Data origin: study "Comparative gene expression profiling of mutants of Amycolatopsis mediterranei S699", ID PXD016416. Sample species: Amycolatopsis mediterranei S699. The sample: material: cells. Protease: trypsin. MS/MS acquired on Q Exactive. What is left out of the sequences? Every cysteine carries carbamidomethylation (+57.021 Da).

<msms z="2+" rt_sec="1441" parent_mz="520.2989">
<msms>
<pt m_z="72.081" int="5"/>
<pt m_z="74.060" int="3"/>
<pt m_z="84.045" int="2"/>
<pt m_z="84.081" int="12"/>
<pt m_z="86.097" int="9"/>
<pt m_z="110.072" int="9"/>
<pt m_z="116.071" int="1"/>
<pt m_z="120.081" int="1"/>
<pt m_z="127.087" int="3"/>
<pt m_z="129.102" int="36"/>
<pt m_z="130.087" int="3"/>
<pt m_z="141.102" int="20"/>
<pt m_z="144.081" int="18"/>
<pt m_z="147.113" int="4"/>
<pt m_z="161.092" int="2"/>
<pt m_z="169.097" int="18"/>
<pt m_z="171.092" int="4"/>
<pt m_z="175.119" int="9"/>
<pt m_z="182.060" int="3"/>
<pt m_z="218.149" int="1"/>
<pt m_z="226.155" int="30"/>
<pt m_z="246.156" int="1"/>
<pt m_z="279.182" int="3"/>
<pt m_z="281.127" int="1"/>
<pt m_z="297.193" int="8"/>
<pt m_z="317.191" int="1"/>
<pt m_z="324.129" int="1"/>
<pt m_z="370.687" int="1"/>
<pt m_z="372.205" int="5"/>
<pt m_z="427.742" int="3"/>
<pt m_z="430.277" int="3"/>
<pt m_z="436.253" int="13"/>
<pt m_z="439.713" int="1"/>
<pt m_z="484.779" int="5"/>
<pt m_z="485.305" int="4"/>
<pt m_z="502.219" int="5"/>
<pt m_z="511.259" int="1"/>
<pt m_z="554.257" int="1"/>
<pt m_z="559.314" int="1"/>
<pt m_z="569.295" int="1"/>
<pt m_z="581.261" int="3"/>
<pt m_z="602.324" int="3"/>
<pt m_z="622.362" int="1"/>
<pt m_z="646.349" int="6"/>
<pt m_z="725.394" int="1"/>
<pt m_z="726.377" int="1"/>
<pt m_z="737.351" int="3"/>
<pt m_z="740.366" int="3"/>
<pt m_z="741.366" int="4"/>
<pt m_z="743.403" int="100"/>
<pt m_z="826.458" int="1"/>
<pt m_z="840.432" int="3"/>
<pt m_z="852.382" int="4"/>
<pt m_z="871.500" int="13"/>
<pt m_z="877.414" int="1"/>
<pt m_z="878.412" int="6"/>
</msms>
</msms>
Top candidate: APKPSEIAAR, 99%
PTMs: none
Chemical formula: C45H78N14O14
Calculated monoisotopic mass: 1038.5822 Da
Share of listed intensity explained: 65%
Protein's organism: Amycolatopsis mediterranei
Neutral mass: 1038.583 Da
Assignments: 84.045: imm. E-H2O | 84.081: imm. K-NH3 | 86.097: imm. L/I | 141.102: a(2) | 169.097: b(2) | 175.119: y(1) | 226.155: int PK | 246.156: y(2) | 279.182: b(3)-H2O | 297.193: b(3) | 317.191: y(3) | 372.205: y(7) 2+ | 427.742: y(8)-NH3 2+ | 430.277: y(4) | 436.253: y(8) 2+ | 484.779: y(9) 2+ | 559.314: y(5) | 569.295: int PSEIAA | 646.349: y(6) | 725.394: y(7)-H2O | 726.377: y(7)-NH3 | 743.403: y(7) | 871.500: y(8)